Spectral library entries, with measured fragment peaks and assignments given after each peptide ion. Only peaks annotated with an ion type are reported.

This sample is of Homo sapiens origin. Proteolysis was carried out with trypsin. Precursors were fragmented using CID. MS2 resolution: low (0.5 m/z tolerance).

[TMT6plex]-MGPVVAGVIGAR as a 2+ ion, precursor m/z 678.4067
333.27 / 195 "a1"
361.16 / 384 "b1"
390.21 / 41 "a2"
399.26 / 59 "y4-NH3"
416.15 / 39 "y4"
418.29 / 240 "b2"
421.19 / 111 "y9^2+"
572.40 / 93 "y6"
586.24 / 85 "a4"
614.20 / 138 "b4"
615.15 / 46 "b4 13C"
643.29 / 328 "y7"
669.51 / 154 "precursor-H2O^2+"
685.43 / 50 "a5"
713.40 / 145 "b5"
714.32 / 60 "b5 13C"
742.38 / 153 "y8"
743.48 / 43 "y8 13C"
784.39 / 162 "b6"
785.19 / 66 "b6 13C"
841.35 / 202 "b7 or y9"
938.48 / 391 "y10"
940.40 / 260 "b8"
941.35 / 132 "b8 13C"
995.60 / 1000 "y11"
996.50 / 356 "y11 13C"
1181.72 / 139 "b11"
1182.53 / 37 "b11 13C"
Confidence in the match: almost certain

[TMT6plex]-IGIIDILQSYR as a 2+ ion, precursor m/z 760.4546
315.26 / 95 "a1"
343.21 / 191 "b1"
400.28 / 144 "b2"
425.16 / 43 "y3"
485.23 / 104 "a3"
513.31 / 228 "b3"
626.41 / 156 "b4"
627.36 / 62 "b4 13C"
741.42 / 1000 "b5"
742.47 / 176 "b5 13C"
751.55 / 298 "precursor-H2O^2+"
779.37 / 920 "y6"
780.36 / 188 "y6 13C"
894.47 / 156 "y7"
967.71 / 169 "b7"
968.64 / 43 "b7 13C"
1007.45 / 264 "y8"
1008.53 / 100 "y8 13C"
1095.65 / 92 "b8"
1096.77 / 58 "b8 13C"
1120.66 / 81 "y9"
1177.77 / 382 "y10"
1178.81 / 194 "y10 13C"
1327.73 / 66 "b10-H2O"
1345.80 / 57 "b10"
Confidence in the match: almost certain